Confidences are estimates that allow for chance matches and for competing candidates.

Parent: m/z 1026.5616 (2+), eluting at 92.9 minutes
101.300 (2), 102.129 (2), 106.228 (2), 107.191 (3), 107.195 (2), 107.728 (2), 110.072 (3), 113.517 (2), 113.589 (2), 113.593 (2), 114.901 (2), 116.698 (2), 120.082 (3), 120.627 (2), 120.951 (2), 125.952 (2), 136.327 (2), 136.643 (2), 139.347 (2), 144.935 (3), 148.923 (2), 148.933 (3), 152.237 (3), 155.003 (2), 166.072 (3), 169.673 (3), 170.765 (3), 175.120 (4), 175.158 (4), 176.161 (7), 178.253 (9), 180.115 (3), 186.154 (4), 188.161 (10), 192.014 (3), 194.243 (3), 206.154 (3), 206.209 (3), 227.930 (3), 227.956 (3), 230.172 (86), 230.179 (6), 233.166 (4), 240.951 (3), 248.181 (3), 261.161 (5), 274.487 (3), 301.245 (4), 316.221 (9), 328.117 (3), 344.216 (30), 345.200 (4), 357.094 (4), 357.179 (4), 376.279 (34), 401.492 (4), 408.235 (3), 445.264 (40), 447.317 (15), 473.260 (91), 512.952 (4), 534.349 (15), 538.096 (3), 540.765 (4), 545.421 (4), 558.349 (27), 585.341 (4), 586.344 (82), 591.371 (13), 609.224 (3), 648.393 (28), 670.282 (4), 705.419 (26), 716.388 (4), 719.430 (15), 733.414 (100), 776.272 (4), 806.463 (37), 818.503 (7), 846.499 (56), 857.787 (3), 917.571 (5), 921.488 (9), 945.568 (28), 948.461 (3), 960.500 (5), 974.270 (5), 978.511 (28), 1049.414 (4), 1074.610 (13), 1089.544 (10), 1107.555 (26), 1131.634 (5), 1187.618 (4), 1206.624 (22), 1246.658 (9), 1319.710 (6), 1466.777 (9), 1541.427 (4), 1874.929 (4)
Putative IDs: {"(+229.16)-NELFLVEGDSAGGSAK(+229.16)": "99%"}
Calculated monoisotopic mass: 2051.0941 Da; Protein match: DNA topoisomerase (ATP-hydrolyzing) (Dhaf_2676, B8FW90); Organism: Desulfitobacterium hafniense; Order taken from the database: none
Explained peaks:
120.082,F immonium
230.172,cleaved tag
233.166,internal LF-CO
261.161,internal LF
316.221,a1+
344.216,b1+
376.279,y1+
445.264,a2+
447.317,y2+
473.260,b2+
534.349,y3+
558.349,a3+
586.344,b3+
591.371,y4+
648.393,y5+
705.419,a4+
716.388,b4-NH3+
719.430,y6+
733.414,b4+
806.463,y7+
818.503,a5+
846.499,b5+
917.571,a6+
921.488,y8+
945.568,b6+
960.500,y9-H2O+
978.511,y9+
1074.610,b7+
1089.544,y10-H2O+
1107.555,y10+
1131.634,b8+
1206.624,y11+
1246.658,b9+
1319.710,y12+
1466.777,y13+

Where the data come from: Sampled organism(s): Desulfitobacterium hafniense DCB-2. Conditions of this sample: strain: DCB-2; material: cells; extract: OFF-Gel peptide fraction; fraction: 01. The digest was prepared with trypsin. Instrument and fragmentation method: Orbitrap Fusion Lumos, HCD.